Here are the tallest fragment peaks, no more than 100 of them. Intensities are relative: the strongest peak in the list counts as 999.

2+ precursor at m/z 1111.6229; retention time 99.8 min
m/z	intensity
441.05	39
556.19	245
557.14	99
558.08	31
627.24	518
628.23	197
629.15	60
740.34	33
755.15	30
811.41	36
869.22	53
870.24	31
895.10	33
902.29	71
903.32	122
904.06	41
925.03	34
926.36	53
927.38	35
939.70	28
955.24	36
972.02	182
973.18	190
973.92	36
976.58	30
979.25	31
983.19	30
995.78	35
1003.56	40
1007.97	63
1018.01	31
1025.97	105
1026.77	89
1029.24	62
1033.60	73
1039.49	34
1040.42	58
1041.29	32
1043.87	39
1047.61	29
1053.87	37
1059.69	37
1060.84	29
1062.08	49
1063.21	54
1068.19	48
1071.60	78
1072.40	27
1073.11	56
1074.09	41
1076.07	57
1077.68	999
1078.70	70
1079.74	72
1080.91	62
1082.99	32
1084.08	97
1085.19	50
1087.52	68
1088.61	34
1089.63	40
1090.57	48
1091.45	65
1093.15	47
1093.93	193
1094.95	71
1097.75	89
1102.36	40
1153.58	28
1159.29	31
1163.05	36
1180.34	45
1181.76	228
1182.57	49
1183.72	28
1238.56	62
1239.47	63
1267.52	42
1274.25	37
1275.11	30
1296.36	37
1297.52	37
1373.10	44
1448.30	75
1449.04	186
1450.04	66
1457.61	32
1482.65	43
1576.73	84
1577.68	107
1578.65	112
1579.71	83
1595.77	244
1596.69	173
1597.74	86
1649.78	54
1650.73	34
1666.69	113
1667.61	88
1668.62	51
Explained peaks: 556.19 is y5 | 627.24 is y6 +A | 740.34 is y7 +I | 811.41 is y8 +A | 926.36 is y9 +D | 1267.52 is y12 +DLI | 1576.73 is y15 +PVL | 1482.65 is b14 | 1595.77 is b15 +I | 1666.69 is b16 +A | 1577.68 is b15-H2O | 557.14 is y5+i | 1578.65 is b15-H2O+i | 1596.69 is b15+i | 1667.61 is b16+i
Interpretation: [Carbamidomethyl]-SISTSLPVLDLIDAIAPNAVR
Probability correct: 0.70
Could also be: none found

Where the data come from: Protein digestion was performed with trypsin. Fragmentation: CID. Low-resolution MS/MS; allow 0.5 m/z on fragment masses.